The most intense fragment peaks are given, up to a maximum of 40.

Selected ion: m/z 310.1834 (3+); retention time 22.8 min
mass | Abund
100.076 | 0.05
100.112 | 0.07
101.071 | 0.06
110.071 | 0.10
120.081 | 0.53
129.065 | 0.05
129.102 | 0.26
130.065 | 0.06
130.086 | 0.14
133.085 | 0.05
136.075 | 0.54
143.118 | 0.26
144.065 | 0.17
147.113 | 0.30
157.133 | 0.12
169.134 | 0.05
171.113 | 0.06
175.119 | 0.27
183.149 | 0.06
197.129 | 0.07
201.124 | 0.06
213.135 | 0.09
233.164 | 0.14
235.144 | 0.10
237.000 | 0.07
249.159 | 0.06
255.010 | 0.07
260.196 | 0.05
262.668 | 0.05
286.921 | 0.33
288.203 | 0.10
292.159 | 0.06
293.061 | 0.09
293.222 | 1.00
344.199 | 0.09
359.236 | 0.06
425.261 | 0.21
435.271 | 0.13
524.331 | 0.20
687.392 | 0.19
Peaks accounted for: 101.07 -> a2; 110.07 -> immonium H; 129.07 -> b2; 136.08 -> immonium Y; 175.12 -> y1; 213.14 -> y3 2+; 262.67 -> y4 2+; 288.20 -> y2; 344.20 -> y5 2+; 425.26 -> y3; 524.33 -> y4; 687.39 -> y5
Peptide matches:
  AGLYVHLR: confident, 99%
Mods: none
Explained intensity: 30%
Backbone bonds with an ion: 6 of 7
Stretches of unproven order: A1-G2

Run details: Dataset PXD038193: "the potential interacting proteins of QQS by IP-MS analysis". Species sampled: Arabidopsis thaliana. The study looks for proteins that interact with QQS in Arabidopsis anthers at flower stages 12-15. Anthers from plants overexpressing tagged QQS (35S:QQS-Flag or 35S:QQS-GFP) and from wild type were immunoprecipitated with anti-FLAG or anti-GFP and analysed by MS. Wild type serves as the background control for each tag. The sample: material: anthers; time: flower stage 12-15; genotype: QQS overexpression (35S:QQS-GFP); extract: anti-GFP immunoprecipitation. Proteins were subjected to digestion with trypsin. Instrument and fragmentation method: LTQ, HCD.